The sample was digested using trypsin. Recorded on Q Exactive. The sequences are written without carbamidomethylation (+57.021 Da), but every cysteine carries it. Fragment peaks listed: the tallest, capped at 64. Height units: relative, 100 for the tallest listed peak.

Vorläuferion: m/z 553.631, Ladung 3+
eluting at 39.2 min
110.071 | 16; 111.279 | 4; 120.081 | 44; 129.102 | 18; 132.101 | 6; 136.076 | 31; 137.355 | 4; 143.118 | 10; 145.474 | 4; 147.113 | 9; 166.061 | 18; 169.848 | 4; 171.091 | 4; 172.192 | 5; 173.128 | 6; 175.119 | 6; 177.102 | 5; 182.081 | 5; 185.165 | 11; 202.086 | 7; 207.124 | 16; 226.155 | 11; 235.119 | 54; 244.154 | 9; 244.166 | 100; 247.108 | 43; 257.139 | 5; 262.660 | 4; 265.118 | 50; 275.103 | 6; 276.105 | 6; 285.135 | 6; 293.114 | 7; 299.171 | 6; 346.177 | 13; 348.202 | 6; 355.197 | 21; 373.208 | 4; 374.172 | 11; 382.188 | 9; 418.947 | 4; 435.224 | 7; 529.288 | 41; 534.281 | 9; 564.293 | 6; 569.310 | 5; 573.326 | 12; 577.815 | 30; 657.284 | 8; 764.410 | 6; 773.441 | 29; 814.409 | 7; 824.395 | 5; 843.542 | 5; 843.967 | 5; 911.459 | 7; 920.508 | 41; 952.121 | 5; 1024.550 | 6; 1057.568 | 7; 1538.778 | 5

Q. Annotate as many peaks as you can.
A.
imm. H 110.071
imm. F 120.081
y(1)-H2O 129.102
imm. Y 136.076
y(1) 147.113
internal PH-CO 207.124
y(2)-H2O 226.155
internal PH 235.119
y(2) 244.166
internal HF-CO 257.139
a(2) 265.118
b(2)-H2O 275.103
internal HF 285.135
b(2) 293.114
internal LPH 348.202
y(3)-H2O 355.197
y(3) 373.208
b(3)-H2O 374.172
internal PHF 382.188
internal FSIS 435.224
y(9)^2+ 529.288
y(5) 573.326
y(10)^2+ 577.815
y(7) 773.441
y(8) 920.508
y(9) 1057.568

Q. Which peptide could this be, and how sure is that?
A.
  EYVLPHFSISIEPK | firm, 99%

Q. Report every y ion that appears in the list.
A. y1, y2, y3, y5, y7, y8, y9 and y10.

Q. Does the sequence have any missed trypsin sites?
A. Count: 0.

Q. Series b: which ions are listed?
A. b2.